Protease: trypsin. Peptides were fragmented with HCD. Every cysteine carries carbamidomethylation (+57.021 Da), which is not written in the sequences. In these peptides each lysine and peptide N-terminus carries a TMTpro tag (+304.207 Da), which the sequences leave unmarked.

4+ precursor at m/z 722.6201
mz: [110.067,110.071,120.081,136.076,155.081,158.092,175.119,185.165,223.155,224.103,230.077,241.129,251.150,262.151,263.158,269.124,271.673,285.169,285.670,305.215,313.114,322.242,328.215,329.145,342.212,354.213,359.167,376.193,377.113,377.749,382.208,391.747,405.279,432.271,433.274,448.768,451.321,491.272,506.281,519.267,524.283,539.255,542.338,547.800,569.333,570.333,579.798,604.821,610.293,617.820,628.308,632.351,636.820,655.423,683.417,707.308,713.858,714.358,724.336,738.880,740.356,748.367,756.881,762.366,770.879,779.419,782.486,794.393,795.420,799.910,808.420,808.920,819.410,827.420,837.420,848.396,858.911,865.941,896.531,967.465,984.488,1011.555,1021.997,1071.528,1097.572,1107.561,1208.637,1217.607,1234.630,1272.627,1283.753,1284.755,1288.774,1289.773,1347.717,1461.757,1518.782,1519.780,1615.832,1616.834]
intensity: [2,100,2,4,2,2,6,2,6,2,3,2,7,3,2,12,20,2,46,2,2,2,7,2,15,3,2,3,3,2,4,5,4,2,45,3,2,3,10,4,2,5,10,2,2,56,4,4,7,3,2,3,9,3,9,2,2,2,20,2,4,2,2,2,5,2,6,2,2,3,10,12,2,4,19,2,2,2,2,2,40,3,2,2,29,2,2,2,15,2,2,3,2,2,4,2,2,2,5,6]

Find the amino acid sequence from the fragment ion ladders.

Converting the precursor at m/z 722.6201 (4+) to neutral mass gives 2886.451 Da.

From a start of water plus a proton (19.018), the y ions read from the C-terminal end:
y1 175.119: +156.101 = R
y2 262.151: +87.032 = S
y3 376.193: +114.042 = N
y4 539.255: +163.062 = Y
y5 610.293: +71.038 = A
y6 724.336: +114.043 = N
y7 837.420: +113.084 = L/I
y8 984.488: +147.068 = F
y9 1097.572: +113.084 = L/I
y10 1234.630: +137.058 = H
y11 1347.717: +113.087 = L/I
y12 1461.757: +114.040 = N
y13 1518.782: +57.025 = G
y14 1615.832: +97.050 = P
How far from the last y ion to MH+? 1271.63 = a gap of unknown composition

b ladder, read from the N-terminal end, beginning with a proton (1.007):
b1 433.274: +432.267 = Q with the terminal +304.21
b2 570.333: +137.059 = H
b3 683.417: +113.084 = L/I
b4 782.486: +99.069 = V
b5 896.531: +114.045 = N
b6 1011.555: +115.024 = D
b8 1272.627: +261.072 = a mass that would fit C(+57.02) + T, or M(+15.99) + N

From these steps alone: QHLVND[261.072 Da]PGNLHLFLNAYNSR. L stands for leucine or isoleucine, which have the same mass.

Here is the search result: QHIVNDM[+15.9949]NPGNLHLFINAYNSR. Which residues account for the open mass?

261.072 Da is M[+15.9949]N, whose residues add up to 261.078.
Total: 2886.452 Da calculated, 2886.451 Da from the precursor.

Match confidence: 99%
Assignments:
  175.119 y1
  262.151 y2
  376.193 y3
  539.255 y4
  610.293 y5
  724.336 y6
  837.420 y7
  984.488 y8
  1097.572 y9
  1234.630 y10
  617.820 y10(2+)
  1347.717 y11
  1461.757 y12
  1518.782 y13
  1615.832 y14
  808.420 y14(2+)
  433.274 b1
  570.333 b2
  285.670 b2(2+)
  683.417 b3
  342.212 b3(2+)
  782.486 b4
  391.747 b4(2+)
  896.531 b5
  448.768 b5(2+)
  1011.555 b6
  506.281 b6(2+)
  579.798 b7(2+)
  1272.627 b8
  636.820 b8(2+)
  713.858 b10(2+)
  770.879 b11(2+)
  827.420 b12(2+)
  158.092 y1-NH3
  359.167 y3-NH3
  707.308 y6-NH3
  819.410 y7-H2O
  967.465 y8-NH3
  1217.607 y10-NH3
  799.910 y14-NH3(2+)
  1208.637 b8-CH4SO
  628.308 b8-NH3(2+)
  762.366 b11-NH3(2+)
  405.279 a1
  542.338 a2
  655.423 a3
  155.081 int. PG
  223.155 int. HI-CO
  230.077 int. ND
  251.150 int. HI
  269.124 int. NPG
  329.145 int. VND
  377.113 int. NDM[+15.9949]
  382.208 int. PGNL
  519.267 int. PGNLH
  632.351 int. PGNLHL
  110.071 H immonium
  120.081 F immonium
  136.076 Y immonium
  305.215 cleaved tag
  714.358 b10(2+) 13C
  808.920 y14(2+) 13C
  1519.780 y13 13C
  1616.834 y14 13C